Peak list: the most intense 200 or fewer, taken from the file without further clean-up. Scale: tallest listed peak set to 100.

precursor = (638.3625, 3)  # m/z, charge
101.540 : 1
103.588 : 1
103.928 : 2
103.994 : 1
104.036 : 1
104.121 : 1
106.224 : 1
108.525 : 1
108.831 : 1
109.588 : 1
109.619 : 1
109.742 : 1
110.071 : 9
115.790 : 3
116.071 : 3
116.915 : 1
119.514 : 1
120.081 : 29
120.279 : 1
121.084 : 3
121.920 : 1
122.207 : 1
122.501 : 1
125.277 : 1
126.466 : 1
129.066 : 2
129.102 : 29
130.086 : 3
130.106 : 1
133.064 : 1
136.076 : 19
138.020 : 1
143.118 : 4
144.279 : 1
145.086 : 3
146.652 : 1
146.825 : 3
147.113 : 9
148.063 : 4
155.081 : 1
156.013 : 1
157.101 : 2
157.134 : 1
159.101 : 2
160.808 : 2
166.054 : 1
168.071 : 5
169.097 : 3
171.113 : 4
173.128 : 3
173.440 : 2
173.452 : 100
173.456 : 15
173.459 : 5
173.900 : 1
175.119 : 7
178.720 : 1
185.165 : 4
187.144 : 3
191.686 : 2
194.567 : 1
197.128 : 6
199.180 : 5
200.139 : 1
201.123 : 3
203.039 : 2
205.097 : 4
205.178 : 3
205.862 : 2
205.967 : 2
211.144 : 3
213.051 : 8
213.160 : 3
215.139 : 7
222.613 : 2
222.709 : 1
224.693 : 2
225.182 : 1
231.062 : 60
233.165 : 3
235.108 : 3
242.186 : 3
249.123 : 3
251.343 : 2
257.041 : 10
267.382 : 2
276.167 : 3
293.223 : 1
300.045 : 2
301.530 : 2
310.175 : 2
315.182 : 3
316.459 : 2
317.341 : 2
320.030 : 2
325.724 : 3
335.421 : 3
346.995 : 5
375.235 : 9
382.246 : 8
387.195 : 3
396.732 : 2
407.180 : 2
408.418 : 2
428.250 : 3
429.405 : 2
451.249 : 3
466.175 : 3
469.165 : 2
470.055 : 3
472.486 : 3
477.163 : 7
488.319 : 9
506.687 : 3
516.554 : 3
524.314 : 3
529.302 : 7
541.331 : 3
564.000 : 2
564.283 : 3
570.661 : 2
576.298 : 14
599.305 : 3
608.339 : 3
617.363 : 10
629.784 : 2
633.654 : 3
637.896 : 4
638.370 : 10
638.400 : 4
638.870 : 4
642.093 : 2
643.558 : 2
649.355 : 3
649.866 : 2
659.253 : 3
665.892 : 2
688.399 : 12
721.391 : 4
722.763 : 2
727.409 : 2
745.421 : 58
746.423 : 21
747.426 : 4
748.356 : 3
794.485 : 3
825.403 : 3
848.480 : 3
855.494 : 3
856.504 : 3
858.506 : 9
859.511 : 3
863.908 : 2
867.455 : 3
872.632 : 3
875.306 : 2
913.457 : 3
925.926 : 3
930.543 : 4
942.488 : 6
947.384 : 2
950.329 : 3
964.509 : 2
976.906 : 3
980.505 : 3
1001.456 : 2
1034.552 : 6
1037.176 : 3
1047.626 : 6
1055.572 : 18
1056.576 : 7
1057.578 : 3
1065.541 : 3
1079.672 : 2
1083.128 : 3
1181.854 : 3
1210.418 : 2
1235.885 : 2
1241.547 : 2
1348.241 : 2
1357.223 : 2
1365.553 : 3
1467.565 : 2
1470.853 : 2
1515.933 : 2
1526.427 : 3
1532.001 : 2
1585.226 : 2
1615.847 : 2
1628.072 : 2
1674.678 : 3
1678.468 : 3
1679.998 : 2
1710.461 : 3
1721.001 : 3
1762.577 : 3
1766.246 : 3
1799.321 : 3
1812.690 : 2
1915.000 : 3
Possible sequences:
1. IKLNLTGDEAIGAEIVTR [99%]
Molecular formula: C83H145N23O28
Intensity explained: 20%
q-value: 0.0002
From protein: Chaperonin GroEL (groL, A0AA86AMM9)
Position in protein: 425-442
Neutral mass: 1912.066 Da
Stretches of unproven order: I1-K2, L3-D8, E9-A10
Ion assignments: y7+ (745.421), y7+ isotope (746.423), b10+ (1055.572), y6+ (688.399), y5+ (617.363), y8+ (858.506), y3+ (375.235), y4+ (488.319), b10+ isotope (1056.576), y1+ (175.119), y7+ 2nd isotope (747.426), y2+ (276.167), b10+ 2nd isotope (1057.578), b8+ (855.494), y8+ isotope (859.511), b8++ (428.250), b8+ isotope (856.504), b2+ (242.186), y7-H2O+ (727.409)

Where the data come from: The study covers Sulfurospirillum multivorans and Sulfurospirillum cavolei NBRC 109482. Conditions of this sample: material: cells; extract: crude extract, short SDS gel cleanup. Proteins were proteolysed with trypsin. Peptides were fragmented with HCD and the spectra were recorded on Orbitrap Fusion.